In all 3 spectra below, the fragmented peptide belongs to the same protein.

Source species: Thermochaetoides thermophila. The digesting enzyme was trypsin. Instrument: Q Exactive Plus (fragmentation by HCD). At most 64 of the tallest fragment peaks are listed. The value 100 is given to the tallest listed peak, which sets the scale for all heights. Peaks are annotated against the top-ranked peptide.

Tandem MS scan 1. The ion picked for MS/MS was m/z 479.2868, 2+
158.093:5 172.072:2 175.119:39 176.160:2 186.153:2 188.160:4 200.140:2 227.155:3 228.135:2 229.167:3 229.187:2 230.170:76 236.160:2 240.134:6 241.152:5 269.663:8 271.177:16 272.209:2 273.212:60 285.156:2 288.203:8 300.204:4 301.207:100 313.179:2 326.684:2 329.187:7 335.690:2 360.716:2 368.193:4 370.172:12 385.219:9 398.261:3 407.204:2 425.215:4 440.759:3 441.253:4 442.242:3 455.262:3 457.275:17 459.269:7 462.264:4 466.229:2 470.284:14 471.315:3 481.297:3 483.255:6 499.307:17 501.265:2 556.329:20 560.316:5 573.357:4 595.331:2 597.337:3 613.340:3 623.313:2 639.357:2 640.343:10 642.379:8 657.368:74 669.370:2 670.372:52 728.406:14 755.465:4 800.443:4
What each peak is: 175.119 y1 +R, 288.203 y2 +L, 459.269 y4 +GN, 560.316 y5 +T, 657.368 y6 +P, 329.187 y6++, 301.207 b1 +(tmt)-A, 398.261 b2 +P, 499.307 b3 +T, 556.329 b4 +G, 670.372 b5 +N, 158.093 y1-NH3, 271.177 y2-NH3, 385.219 y3-NH3, 442.242 y4-NH3, 639.357 y6-H2O, 640.343 y6-NH3, 481.297 b3-H2O, 273.212 a1, 471.315 a3, 642.379 a5, 470.284 prec-H2O++, 172.072 int(GN), 200.140 int(NL-CO), 228.135 int(NL), 285.156 int(GNL), 370.172 int(PTGN), 483.255 int(PTGNL), 230.170 intact tag
Putative peptide: (tmt)-APTGNLR, probability 99%

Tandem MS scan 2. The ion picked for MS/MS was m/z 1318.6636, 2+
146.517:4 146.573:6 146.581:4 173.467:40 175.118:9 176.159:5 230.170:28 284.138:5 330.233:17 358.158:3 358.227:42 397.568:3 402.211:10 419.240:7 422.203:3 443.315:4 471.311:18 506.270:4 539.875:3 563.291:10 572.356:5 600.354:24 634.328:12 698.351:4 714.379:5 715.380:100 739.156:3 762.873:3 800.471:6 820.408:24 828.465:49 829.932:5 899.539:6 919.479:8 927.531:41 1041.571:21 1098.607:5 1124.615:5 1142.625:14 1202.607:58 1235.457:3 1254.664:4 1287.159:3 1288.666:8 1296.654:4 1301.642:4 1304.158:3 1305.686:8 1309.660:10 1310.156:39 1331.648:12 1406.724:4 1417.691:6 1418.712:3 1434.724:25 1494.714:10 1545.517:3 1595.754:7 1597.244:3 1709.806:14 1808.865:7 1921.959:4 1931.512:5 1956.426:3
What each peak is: 175.118 y1 +R, 419.240 y3 +PF, 506.270 y4 +S, 563.291 y5 +G, 634.328 y6 +A, 820.408 y7 +W, 919.479 y8 +V, 1202.607 y10 +PW, 1331.648 y11 +E, 1494.714 y12 +Y, 1595.754 y13 +T, 1709.806 y14 +N, 1808.865 y15 +V, 1921.959 y16 +L, 358.227 b1 +(tmt)-Q, 471.311 b2 +L, 600.354 b3 +E, 715.380 b4 +D, 828.465 b5 +L, 927.531 b6 +V, 1041.571 b7 +N, 1142.625 b8 +T, 1305.686 b9 +Y, 1434.724 b10 +E, 402.211 y3-NH3, 698.351 b4-NH3, 1124.615 b8-H2O, 1288.666 b9-NH3, 1417.691 b10-NH3, 330.233 a1, 443.315 a2, 572.356 a3, 800.471 a5, 899.539 a6, 1406.724 a10, 1309.660 prec-H2O++, 1310.156 prec-NH3++, 284.138 int(PW), 358.158 int(LED), 230.170 intact tag
Putative peptide: (tmt)-QLEDLVNTYEPWVWAGSPFR, probability 99%

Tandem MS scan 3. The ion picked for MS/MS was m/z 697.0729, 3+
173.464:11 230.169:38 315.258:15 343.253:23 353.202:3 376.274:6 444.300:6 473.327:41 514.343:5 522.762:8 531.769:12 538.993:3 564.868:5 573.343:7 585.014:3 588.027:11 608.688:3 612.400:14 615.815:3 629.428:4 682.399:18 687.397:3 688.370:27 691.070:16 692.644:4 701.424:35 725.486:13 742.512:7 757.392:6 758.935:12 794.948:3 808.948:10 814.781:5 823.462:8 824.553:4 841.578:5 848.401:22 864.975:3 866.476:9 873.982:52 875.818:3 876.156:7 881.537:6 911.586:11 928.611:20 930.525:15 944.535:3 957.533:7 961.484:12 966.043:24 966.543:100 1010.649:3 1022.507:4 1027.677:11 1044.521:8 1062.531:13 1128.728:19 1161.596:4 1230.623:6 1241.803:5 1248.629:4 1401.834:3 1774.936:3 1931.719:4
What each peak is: 376.274 y1 +K(tmt), 473.327 y2 +P, 629.428 y3 +R, 742.512 y4 +I, 841.578 y5 +V, 928.611 y6 +S, 1027.677 y7 +V, 514.343 y7++, 1128.728 y8 +T, 564.868 y8++, 1241.803 y9 +L, 1401.834 y10 +C(cam), 701.424 y10++, 758.935 y11++ +D, 823.462 y12++ +E, 873.982 y13++ +T, 343.253 b1 +(tmt)-I, 444.300 b2 +T, 573.343 b3 +E, 688.370 b4 +D, 848.401 b5 +C(cam), 961.484 b6 +L, 1062.531 b7 +T, 1161.596 b8 +V, 1248.629 b9 +S, 808.948 b12++ +VIR, 612.400 y3-NH3, 725.486 y4-NH3, 824.553 y5-NH3, 911.586 y6-NH3, 1010.649 y7-NH3, 864.975 y13-H2O++, 1044.521 b7-H2O, 1230.623 b9-H2O, 315.258 a1, 691.070 prec-H2O+++, 230.169 intact tag
Putative peptide: (tmt)-ITEDC(cam)LTVSVIRPK(tmt), probability 99%

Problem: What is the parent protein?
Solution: Carboxylic ester hydrolase (CTHT_0020750, G0S3E7, Chaetomium thermophilum).

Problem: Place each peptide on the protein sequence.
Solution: APTGNLR (62-68), ITEDCLTVSVIRPK (123-136), QLEDLVNTYEPWVWAGSPFR (404-423).

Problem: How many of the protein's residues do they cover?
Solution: Coverage = 41/576 residues = 7%.